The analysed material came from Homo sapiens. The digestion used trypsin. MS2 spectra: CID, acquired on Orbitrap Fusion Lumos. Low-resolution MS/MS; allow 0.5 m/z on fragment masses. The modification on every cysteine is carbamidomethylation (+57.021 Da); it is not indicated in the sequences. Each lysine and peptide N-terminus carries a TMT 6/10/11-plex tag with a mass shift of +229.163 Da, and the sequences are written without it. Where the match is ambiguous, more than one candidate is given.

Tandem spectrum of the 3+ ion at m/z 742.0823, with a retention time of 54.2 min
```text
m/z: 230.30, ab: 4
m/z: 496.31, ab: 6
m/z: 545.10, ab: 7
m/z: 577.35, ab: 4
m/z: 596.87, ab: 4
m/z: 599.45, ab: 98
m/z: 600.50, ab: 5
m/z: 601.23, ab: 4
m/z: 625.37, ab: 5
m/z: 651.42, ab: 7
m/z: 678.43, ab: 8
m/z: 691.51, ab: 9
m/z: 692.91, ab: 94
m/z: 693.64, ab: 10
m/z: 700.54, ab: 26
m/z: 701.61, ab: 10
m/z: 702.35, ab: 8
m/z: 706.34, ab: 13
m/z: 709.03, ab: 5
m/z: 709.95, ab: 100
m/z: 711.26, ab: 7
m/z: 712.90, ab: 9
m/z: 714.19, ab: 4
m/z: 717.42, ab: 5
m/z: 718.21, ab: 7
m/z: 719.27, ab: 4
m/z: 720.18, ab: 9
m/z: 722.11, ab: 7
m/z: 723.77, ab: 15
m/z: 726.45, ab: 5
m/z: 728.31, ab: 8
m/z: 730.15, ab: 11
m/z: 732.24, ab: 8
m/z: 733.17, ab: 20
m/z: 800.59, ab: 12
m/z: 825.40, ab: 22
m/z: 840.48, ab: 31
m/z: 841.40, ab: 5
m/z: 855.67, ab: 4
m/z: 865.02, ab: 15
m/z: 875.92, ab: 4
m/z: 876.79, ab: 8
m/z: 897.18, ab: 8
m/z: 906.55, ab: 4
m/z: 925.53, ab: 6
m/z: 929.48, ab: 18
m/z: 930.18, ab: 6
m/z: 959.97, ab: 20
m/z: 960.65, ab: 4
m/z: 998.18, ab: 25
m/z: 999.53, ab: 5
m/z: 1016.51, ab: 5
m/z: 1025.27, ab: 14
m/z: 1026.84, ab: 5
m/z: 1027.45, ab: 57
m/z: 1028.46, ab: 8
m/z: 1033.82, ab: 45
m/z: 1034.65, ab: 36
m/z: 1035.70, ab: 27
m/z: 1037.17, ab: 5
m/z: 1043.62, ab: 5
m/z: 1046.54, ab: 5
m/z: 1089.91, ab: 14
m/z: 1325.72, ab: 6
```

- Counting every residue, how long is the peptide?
  16 residues.

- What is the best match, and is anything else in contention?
  HEEAESDKPVVIGSIR
Confidence: 99%

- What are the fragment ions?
  - b(2), 496.31
- y(9)++, 599.45
- b(3), 625.37
- y(11)-H2O++, 691.51
- b(8)++, 692.91
- y(11)++, 700.54
- y(7)-NH3, 726.45
- y(13)++, 800.59
- b(5), 825.40
- y(8) or b(11)++, 840.48
- y(14)++, 865.02
- b(12)++, 897.18
- b(13)++, 925.53
- y(15)++, 929.48
- b(14)-H2O++, 959.97
- b(7), 1027.45
- b(7) iso1, 1028.46

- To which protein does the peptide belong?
  Beta/gamma crystallin domain-containing protein 1 (CRYBG1, Q9Y4K1), residues 1507 to 1522.

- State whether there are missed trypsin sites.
  None.

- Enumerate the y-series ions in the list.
  y9, y11, y13, y14 and y15.